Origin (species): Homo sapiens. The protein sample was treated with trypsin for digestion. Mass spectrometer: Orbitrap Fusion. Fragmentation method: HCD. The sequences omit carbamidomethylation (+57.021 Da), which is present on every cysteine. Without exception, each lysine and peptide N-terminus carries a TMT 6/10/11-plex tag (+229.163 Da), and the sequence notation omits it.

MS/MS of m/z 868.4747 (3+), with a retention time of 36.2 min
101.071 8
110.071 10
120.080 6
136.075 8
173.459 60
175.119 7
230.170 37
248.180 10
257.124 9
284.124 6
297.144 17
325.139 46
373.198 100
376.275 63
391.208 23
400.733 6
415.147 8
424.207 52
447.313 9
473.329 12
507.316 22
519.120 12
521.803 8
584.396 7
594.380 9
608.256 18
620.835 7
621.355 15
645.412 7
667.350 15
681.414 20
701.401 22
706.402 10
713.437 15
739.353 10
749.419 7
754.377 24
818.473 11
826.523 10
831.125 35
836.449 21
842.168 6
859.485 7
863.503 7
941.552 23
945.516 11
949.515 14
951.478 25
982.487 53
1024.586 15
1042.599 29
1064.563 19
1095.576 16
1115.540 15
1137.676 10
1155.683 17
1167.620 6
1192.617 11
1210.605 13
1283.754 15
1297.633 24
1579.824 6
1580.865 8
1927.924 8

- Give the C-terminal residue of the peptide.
  K, that is, lysine.

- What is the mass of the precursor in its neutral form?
  Mass (neutral) 2602.402 Da, computed as (m/z − 1.00728) × 3.

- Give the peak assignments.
  376.275: y1, 230.170: tag ion, 1042.599: b7, 951.478: y6, 941.552: b6, 507.316: y2, 836.449: y5, 1064.563: y7, 1155.683: b8, 1024.586: b7-H2O, 713.437: b4, 621.355: y3, 1283.754: b9, 1192.617: y8, 826.523: b5, 1137.676: b8-H2O, 101.071: immonium Q, 584.396: b3, 749.419: y4

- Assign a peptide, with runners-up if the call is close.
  {"LLQELDTLQQQLDSQNMK": 0.99}
Probable co-eluting peptide: AIGTEPDSDVLSEIMHSFAK (3+, m/z 869.13): 447.313: y2, 594.380: y3, 681.414: y4, 701.401: b5, 818.473: y5, 949.515: y6, 1115.540: b9